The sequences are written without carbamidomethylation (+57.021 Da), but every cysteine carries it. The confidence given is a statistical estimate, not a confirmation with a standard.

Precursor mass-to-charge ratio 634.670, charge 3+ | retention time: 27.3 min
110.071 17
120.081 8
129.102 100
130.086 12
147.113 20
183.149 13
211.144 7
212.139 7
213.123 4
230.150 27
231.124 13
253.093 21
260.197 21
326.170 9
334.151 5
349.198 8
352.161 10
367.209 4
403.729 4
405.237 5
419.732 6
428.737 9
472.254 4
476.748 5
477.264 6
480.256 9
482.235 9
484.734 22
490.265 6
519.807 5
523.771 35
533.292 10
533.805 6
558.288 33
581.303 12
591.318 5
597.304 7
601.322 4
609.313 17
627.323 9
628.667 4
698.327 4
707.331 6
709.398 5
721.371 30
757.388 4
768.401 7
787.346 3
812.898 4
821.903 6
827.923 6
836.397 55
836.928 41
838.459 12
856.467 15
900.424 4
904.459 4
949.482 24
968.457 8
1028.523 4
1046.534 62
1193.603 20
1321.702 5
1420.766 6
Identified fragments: y1 +K = 147.113; y2 +L = 260.197; y5 +GSE = 533.292; y7 +ST = 721.371; y8 +D = 836.397; y9 +L = 949.482; y10 +P = 1046.534; y10++ = 523.771; y11 +F = 1193.603; y11++ = 597.304; y12 +K = 1321.702; y13 +V = 1420.766; y14++ +D = 768.401; y15++ +H = 836.928; y15+++ = 558.288; b2 +TK = 230.150; b3 +H = 367.209; b4 +D = 482.235; b5 +V = 581.303; b6 +K = 709.398; b7 +F = 856.467; b7++ = 428.737; b8++ +P = 477.264; b9++ +L = 533.805; b10++ +D = 591.318; b14++ = 757.388; b15++ +E = 821.903; y1-H2O = 129.102; y1-NH3 = 130.086; y10-H2O = 1028.523; y15-H2O++ = 827.923; b2-H2O = 212.139; b2-NH3 = 213.123; b3-H2O = 349.198; b7-H2O = 838.459; b7-H2O++ = 419.732; b15-H2O++ = 812.898; p-H2O+++ = 628.667; internal PL-CO = 183.149; internal PL = 211.144; internal HD = 253.093; internal PLD = 326.170; internal HDV = 352.161; internal KHDV = 480.256; internal DVKF = 490.265; imm(H) = 110.071; imm(F) = 120.081
Ranking:
* TKHDVKFPLDSTGSELK (confidence 99%)
Protein: Ubiquitin domain-containing protein UBFD1 (UBFD1, O14562)
Species: Homo sapiens
Neutral mass: 1900.988 Da
Order taken from the database: T1-K2, S11-T12, G13-S14

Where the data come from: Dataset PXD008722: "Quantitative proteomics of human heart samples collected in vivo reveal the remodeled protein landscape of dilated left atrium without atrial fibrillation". The sample analysed here came from Homo sapiens. Conditions of this sample: material: right atrium biopsy; clinical group: mitral valve regurgitation; fraction: 1. Digest: trypsin. Instrument used: Q Exactive. Fragmentation used: HCD.